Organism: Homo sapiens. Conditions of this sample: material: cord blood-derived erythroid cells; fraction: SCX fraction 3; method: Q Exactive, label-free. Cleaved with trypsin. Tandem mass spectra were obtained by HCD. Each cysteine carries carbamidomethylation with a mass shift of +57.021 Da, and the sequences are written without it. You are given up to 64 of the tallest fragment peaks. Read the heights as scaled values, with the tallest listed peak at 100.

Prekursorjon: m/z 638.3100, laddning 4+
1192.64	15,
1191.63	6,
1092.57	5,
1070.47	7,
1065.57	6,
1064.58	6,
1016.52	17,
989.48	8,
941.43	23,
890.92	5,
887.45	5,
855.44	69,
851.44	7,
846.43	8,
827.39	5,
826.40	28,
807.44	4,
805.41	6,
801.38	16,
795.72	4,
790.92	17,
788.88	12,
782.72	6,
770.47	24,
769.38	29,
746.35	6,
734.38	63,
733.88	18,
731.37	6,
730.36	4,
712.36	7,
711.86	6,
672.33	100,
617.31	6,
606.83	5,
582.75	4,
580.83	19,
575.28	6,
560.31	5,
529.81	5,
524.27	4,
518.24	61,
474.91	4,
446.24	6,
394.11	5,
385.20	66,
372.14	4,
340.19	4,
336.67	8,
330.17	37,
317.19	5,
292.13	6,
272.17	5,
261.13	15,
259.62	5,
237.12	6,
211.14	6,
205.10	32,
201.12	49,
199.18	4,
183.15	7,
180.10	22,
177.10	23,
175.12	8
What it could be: {"FGSADN(+0.98)IAHLKDPLEDGPPEEAAR": "75%", "FGSADNIAHLKDPLEDGPPEEAAR via the M+1 peak": "25%"}
Ions assigned under the best match:
* 672.33 = y6
* 385.20 = y7²⁺
* 205.10 = b2
* 769.38 = y7
* 826.40 = y8
* 941.43 = y9
* 177.10 = a2
* 175.12 = y1
* 336.67 = y6²⁺
* 1070.47 = y10
* 292.13 = b3
* 446.24 = y4
* 575.28 = y5
* 805.41 = b15²⁺
* 782.72 = y22³⁺
* 887.45 = y16²⁺
* 317.19 = y3
* 340.19 = int. PLE